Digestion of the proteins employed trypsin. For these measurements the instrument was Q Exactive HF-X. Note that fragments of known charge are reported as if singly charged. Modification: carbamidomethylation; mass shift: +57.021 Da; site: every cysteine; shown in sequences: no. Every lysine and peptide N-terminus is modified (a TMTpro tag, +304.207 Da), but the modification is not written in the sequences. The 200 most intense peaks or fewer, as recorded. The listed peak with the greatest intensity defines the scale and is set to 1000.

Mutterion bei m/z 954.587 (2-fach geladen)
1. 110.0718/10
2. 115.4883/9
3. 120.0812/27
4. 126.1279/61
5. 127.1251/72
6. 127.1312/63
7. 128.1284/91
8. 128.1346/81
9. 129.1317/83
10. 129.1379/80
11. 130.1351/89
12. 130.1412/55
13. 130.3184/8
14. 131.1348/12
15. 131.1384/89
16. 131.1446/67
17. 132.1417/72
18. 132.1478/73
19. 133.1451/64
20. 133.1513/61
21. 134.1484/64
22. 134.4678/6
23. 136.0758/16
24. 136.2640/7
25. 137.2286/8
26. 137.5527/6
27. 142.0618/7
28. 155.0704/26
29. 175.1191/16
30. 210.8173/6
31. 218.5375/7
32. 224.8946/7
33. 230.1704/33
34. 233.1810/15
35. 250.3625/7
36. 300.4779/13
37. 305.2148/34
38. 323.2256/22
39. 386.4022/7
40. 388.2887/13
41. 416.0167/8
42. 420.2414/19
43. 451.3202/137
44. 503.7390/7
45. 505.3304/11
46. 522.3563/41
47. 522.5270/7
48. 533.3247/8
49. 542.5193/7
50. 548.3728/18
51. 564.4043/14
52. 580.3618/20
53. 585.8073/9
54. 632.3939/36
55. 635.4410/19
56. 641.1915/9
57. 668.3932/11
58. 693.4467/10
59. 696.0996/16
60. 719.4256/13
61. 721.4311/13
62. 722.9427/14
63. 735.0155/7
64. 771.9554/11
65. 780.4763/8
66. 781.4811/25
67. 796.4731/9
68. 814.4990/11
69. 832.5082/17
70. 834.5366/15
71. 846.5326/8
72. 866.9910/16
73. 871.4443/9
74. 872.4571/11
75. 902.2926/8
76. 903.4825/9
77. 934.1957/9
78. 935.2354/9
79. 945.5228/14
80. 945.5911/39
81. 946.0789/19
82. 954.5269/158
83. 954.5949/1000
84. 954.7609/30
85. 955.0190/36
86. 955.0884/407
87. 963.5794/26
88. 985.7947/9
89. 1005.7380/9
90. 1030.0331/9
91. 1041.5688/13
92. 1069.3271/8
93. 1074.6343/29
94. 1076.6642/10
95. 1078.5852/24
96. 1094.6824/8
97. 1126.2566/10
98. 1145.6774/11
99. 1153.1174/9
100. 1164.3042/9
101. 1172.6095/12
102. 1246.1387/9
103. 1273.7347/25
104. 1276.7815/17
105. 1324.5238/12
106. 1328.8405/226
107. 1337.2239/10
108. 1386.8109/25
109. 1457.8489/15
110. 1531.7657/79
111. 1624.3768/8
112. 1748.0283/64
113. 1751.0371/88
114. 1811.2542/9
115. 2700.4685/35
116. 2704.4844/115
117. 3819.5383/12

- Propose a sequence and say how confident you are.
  {"DIVSLIEAQIAK": "almost certain, 99%"}

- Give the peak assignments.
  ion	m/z
reporter ion	126.1279
reporter ion	127.1251
reporter ion	127.1312
reporter ion	128.1284
reporter ion	128.1346
reporter ion	129.1317
reporter ion	129.1379
reporter ion	130.1351
reporter ion	130.1412
reporter ion	131.1348
reporter ion	131.1384
reporter ion	131.1446
reporter ion	132.1417
reporter ion	132.1478
reporter ion	133.1451
reporter ion	133.1513
reporter ion	134.1484
intact tag	305.2148
b1+	420.2414
y1+	451.3202
a2+	505.3304
y2+	522.3563
b2+	533.3247
b3+	632.3939
y3+	635.4410
b4+	719.4256
b5-H2O+	814.4990
b5+	832.5082
y5+	834.5366
b6+	945.5911
parent-NH3++	946.0789
y6+	963.5794
b7+	1074.6343
y7+	1076.6642
b8+	1145.6774
b9+	1273.7347
y9+	1276.7815
b10+	1386.8109
b11+	1457.8489

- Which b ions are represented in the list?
  b1, b2, b3, b4, b5, b6, b7, b8, b9, b10 and b11.

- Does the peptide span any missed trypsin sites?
  Zero.

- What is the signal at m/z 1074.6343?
  It is b7+ at m/z 1074.6343: the first 7 residues (DIVSLIE), charge 1+.